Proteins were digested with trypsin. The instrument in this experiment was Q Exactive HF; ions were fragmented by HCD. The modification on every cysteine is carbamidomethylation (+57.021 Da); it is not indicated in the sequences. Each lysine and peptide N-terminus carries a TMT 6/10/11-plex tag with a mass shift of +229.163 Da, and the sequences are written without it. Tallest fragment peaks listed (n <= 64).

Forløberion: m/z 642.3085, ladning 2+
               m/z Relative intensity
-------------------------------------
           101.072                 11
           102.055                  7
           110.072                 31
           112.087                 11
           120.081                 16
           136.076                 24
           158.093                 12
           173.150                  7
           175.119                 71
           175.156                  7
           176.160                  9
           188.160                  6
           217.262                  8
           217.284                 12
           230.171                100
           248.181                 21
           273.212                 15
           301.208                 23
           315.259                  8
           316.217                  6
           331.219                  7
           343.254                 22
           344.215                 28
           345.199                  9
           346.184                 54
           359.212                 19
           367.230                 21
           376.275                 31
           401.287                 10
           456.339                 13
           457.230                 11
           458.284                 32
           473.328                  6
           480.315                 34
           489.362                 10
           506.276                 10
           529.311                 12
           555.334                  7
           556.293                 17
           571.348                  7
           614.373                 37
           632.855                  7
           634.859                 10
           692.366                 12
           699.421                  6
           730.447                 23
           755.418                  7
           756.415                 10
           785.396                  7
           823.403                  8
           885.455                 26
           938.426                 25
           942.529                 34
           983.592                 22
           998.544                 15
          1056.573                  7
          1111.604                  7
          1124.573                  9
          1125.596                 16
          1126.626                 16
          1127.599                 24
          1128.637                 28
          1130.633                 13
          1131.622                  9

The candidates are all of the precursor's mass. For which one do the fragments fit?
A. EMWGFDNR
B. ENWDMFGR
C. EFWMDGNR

C

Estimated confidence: 0.99
Assigned peaks:
175.12  y1
346.18  y3
359.21  b1
506.28  b2
692.37  b3
823.40  b4
938.43  b5
158.09  y1-NH3
331.22  a1
102.06  imm(E)
112.09  imm(R-NH3)
120.08  imm(F)
230.17  intact tag